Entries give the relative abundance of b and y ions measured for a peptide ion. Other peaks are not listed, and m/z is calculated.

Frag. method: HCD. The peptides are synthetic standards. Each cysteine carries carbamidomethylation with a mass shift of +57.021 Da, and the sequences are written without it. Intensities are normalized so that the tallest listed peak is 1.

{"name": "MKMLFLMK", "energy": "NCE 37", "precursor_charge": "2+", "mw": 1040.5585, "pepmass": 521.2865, "data": [[782.43,1.00,"y(6)"],[278.15,0.70,"y(2)"],[147.11,0.56,"y(1)"],[651.39,0.44,"y(5)"],[538.31,0.42,"y(4)"],[391.24,0.41,"y(3)"],[260.14,0.40,"b(2)"],[910.53,0.27,"y(7)"],[391.18,0.23,"b(3)"],[455.77,0.16,"y(7) 2+"],[764.42,0.14,"b(6)"],[504.27,0.07,"b(4)"],[895.46,0.02,"b(7)"]]}

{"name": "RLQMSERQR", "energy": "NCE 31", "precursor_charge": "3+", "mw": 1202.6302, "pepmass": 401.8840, "data": [[524.27,1.00,"y(8) 2+"],[398.25,0.73,"b(3)"],[175.12,0.57,"y(1)"],[230.14,0.29,"y(3) 2+"],[467.73,0.29,"y(7) 2+"],[303.18,0.27,"y(2)"],[451.24,0.22,"b(7) 2+"],[529.29,0.22,"b(4)"],[270.19,0.20,"b(2)"],[515.27,0.16,"b(8) 2+"],[616.32,0.09,"b(5)"],[745.37,0.09,"b(6)"],[199.63,0.07,"b(3) 2+"],[403.70,0.07,"y(6) 2+"],[294.66,0.04,"y(4) 2+"],[308.67,0.03,"b(5) 2+"],[338.18,0.03,"y(5) 2+"],[588.32,0.03,"y(4)"]]}

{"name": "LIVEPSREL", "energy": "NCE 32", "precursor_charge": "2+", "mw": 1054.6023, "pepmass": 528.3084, "data": [[829.44,1.00,"y(7)"],[601.33,0.86,"y(5)"],[227.18,0.40,"b(2)"],[730.37,0.34,"y(6)"],[301.17,0.13,"y(5) 2+"],[326.24,0.06,"b(3)"],[942.53,0.05,"y(8)"],[504.28,0.03,"y(4)"],[455.29,0.02,"b(4)"]]}

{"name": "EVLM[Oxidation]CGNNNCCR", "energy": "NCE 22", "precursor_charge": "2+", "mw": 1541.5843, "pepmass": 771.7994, "data": [[657.74,1.00,"y(10) 2+"],[601.20,0.67,"y(9) 2+"],[1054.36,0.55,"y(8)"],[894.33,0.32,"y(7)"],[1201.40,0.20,"y(9)"],[495.18,0.17,"y(3)"],[723.27,0.17,"y(5)"],[609.22,0.15,"y(4)"],[489.24,0.14,"b(4)"],[335.15,0.12,"y(2)"],[229.12,0.11,"b(2)"],[342.20,0.09,"b(3)"],[837.31,0.09,"y(6)"],[1314.48,0.08,"y(10)"],[175.12,0.07,"y(1)"],[820.33,0.05,"b(7)"],[527.68,0.04,"y(8) 2+"],[707.28,0.04,"y(11) 2+"],[934.38,0.04,"b(8)"],[1048.42,0.03,"b(9)"]]}

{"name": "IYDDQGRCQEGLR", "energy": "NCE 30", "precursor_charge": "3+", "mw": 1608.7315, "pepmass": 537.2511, "data": [[667.30,1.00,"y(11) 2+"],[748.83,0.91,"y(12) 2+"],[552.27,0.31,"y(9) 2+"],[609.79,0.21,"y(10) 2+"],[488.24,0.06,"y(8) 2+"],[277.15,0.04,"b(2)"],[175.12,0.03,"y(1)"],[345.22,0.03,"y(3)"],[762.36,0.02,"y(6)"]]}

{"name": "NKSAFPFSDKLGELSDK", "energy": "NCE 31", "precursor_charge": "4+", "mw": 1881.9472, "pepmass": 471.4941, "data": [[668.34,1.00,"y(12) 2+"],[401.21,0.81,"b(4)"],[445.90,0.77,"y(12) 3+"],[546.28,0.77,"y(10) 2+"],[619.82,0.75,"y(11) 2+"],[548.28,0.65,"b(5)"],[648.32,0.47,"y(6)"],[761.40,0.31,"y(7)"],[147.11,0.27,"y(1)"],[349.17,0.15,"y(3)"],[445.25,0.14,"y(8) 2+"],[462.26,0.13,"y(4)"],[1091.56,0.13,"y(10)"],[262.14,0.10,"y(2)"],[645.34,0.10,"b(6)"],[330.18,0.08,"b(3)"],[502.77,0.08,"y(9) 2+"],[591.30,0.07,"y(5)"],[889.50,0.07,"y(8)"],[440.22,0.06,"b(8) 2+"],[494.92,0.04,"y(13) 3+"],[741.88,0.04,"y(13) 2+"],[1004.53,0.04,"y(9)"],[323.17,0.03,"b(6) 2+"],[1238.63,0.03,"y(11)"],[512.27,0.02,"b(14) 3+"],[590.31,0.02,"y(16) 3+"],[792.40,0.02,"b(7)"],[381.21,0.01,"y(7) 2+"]]}

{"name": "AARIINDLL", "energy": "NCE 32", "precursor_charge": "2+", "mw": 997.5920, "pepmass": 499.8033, "data": [[754.42,1.00,"b(7)"],[867.50,0.13,"b(8)"],[132.10,0.12,"y(1)"],[525.35,0.10,"b(5)"],[377.71,0.08,"b(7) 2+"],[639.39,0.07,"b(6)"],[412.27,0.04,"b(4)"],[245.19,0.03,"y(2)"],[299.18,0.03,"b(3)"],[320.20,0.02,"b(6) 2+"]]}

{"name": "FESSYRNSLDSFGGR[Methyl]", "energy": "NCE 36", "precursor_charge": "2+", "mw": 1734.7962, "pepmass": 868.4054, "data": [[537.28,1.00,"y(5)"],[1199.53,0.71,"b(10)"],[730.35,0.52,"y(13) 2+"],[277.12,0.30,"b(2)"],[966.46,0.30,"y(9)"],[189.13,0.26,"y(1)"],[852.42,0.21,"y(8)"],[652.30,0.19,"y(6)"],[765.39,0.13,"y(7)"],[770.35,0.10,"b(6)"],[1286.56,0.09,"b(11)"],[1547.68,0.08,"b(14)"],[303.18,0.07,"y(3)"],[364.15,0.07,"b(3)"],[450.25,0.07,"y(4)"],[643.32,0.04,"y(11) 2+"],[686.83,0.04,"y(12) 2+"],[794.87,0.04,"y(14) 2+"],[561.79,0.03,"y(10) 2+"],[1084.51,0.03,"b(9)"],[246.16,0.02,"y(2)"]]}

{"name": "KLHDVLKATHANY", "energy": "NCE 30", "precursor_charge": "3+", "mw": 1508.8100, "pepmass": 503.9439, "data": [[634.82,1.00,"y(11) 2+"],[607.85,0.77,"b(11) 2+"],[691.36,0.58,"y(12) 2+"],[182.08,0.55,"y(1)"],[572.34,0.55,"b(10) 2+"],[664.88,0.48,"b(12) 2+"],[676.30,0.46,"y(6)"],[296.12,0.45,"y(2)"],[494.27,0.44,"b(4)"],[706.42,0.34,"b(6)"],[593.34,0.32,"b(5)"],[804.40,0.32,"y(7)"],[508.78,0.27,"y(9) 2+"],[353.72,0.25,"b(6) 2+"],[242.19,0.18,"b(2)"],[417.76,0.18,"b(7) 2+"],[402.70,0.15,"y(7) 2+"],[297.17,0.13,"b(5) 2+"],[379.25,0.13,"b(3)"],[459.25,0.13,"y(8) 2+"],[605.27,0.13,"y(5)"],[367.16,0.10,"y(3)"],[566.29,0.10,"y(10) 2+"],[917.48,0.10,"y(8)"],[247.64,0.08,"b(4) 2+"],[453.28,0.08,"b(8) 2+"],[1131.58,0.08,"y(10)"],[1016.55,0.06,"y(9)"]]}

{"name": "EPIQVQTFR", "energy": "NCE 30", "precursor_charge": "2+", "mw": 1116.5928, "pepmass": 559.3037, "data": [[551.29,1.00,"y(4)"],[650.36,0.96,"y(5)"],[778.42,0.63,"y(6)"],[423.24,0.44,"y(3)"],[891.50,0.29,"y(7)"],[322.19,0.17,"y(2)"],[175.12,0.15,"y(1)"],[494.78,0.13,"y(8) 2+"],[389.71,0.05,"y(6) 2+"],[227.10,0.04,"b(2)"],[446.26,0.04,"y(7) 2+"],[276.15,0.02,"y(4) 2+"],[468.25,0.02,"b(4)"]]}